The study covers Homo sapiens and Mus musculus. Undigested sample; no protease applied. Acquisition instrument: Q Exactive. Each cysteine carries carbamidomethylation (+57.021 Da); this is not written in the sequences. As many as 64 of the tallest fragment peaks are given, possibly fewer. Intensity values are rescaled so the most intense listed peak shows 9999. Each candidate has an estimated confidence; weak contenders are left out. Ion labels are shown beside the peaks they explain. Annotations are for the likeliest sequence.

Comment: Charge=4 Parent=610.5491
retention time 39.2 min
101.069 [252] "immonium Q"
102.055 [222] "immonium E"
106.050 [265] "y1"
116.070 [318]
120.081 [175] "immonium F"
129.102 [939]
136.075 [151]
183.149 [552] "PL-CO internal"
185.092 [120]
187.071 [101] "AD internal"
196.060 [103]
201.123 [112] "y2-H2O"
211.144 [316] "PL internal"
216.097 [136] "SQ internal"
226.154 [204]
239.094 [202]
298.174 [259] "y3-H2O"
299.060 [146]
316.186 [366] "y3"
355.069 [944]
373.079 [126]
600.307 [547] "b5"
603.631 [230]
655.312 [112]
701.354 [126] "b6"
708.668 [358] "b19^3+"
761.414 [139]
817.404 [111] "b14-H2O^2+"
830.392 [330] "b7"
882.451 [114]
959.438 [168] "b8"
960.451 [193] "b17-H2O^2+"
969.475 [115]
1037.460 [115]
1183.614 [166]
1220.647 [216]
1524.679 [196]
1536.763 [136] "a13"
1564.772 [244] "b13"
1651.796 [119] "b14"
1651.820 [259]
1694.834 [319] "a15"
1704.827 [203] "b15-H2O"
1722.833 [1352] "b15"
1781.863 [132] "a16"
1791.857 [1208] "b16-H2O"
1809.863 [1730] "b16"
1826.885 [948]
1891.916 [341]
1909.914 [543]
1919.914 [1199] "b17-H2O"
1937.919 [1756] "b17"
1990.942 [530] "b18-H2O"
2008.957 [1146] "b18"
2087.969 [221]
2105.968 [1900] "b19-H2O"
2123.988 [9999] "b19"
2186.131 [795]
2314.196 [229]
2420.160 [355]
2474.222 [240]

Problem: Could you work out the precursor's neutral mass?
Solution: The value is 2438.167 Da, the product of (m/z − 1.00728) and 4.

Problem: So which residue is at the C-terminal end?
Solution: S, serine.

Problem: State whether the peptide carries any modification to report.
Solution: No, none to report.

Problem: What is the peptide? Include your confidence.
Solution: RSLQDTEEKSRSFSASQADPLS, probability 0.99

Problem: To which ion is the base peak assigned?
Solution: m/z 2123.988 is due to b19, that is, the first 19 residues (RSLQDTEEKSRSFSASQAD), charge 1+.

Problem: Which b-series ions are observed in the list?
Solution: b5, b6, b7, b8, b13, b14, b15, b16, b17, b18 and b19.

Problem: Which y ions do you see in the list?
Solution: y1 and y3.

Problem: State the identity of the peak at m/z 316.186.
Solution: The identity of the m/z 316.186 peak is y3: the last 3 residues (PLS), charge 1+.